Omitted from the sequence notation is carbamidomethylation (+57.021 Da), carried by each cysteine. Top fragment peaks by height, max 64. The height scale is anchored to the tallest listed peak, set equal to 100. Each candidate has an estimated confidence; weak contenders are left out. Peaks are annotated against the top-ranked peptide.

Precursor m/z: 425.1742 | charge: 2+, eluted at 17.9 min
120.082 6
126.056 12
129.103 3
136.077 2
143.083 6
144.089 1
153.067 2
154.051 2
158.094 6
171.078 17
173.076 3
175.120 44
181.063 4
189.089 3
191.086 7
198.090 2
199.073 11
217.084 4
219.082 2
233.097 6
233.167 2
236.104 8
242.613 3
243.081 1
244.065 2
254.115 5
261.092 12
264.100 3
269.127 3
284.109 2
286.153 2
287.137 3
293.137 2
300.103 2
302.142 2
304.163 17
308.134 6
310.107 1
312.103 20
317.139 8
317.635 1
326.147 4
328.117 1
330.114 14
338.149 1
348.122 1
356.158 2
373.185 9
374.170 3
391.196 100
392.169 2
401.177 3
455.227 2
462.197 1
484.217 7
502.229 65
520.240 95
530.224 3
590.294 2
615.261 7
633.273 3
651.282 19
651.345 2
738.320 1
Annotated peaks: y(1) 175.120 | y(2) 304.163 | y(3) 391.196 | y(4) 520.240 | y(5) 651.282 | y(5)^2+ 326.147 | y(6) 738.320 | b(2) 199.073 | b(3) 330.114 | y(1)-17 158.094 | y(2)-18 286.153 | y(2)-17 287.137 | y(3)-18 373.185 | y(3)-17 374.170 | y(4)-18 502.229 | y(5)-18 633.273 | y(5)-18^2+ 317.139 | b(2)-18 181.063 | b(3)-18 312.103 | a(2) 171.078 | int. ES-28 189.089 | int. SM-28 191.086 | int. ES 217.084 | int. SM 219.082 | int. ME-28 233.097 | int. ME-18 243.081 | int. ME 261.092 | int. SME 348.122
Possible peptides:
  [Gln->pyro-Glu]-QSMESER 99%
PTMs: cyclisation to pyroglutamate on the N-terminus | Monoisotopic mass: 848.3334 Da | Mass error: +0.5 ppm | Intensity explained: 81% | Cleavages seen: 6 of 6 | Observed mass: 848.334 Da | Residues whose order the peaks leave open: none

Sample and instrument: Proteins were subjected to digestion with trypsin. The instrument was Orbitrap Exploris 480, and the fragmentation method was HCD.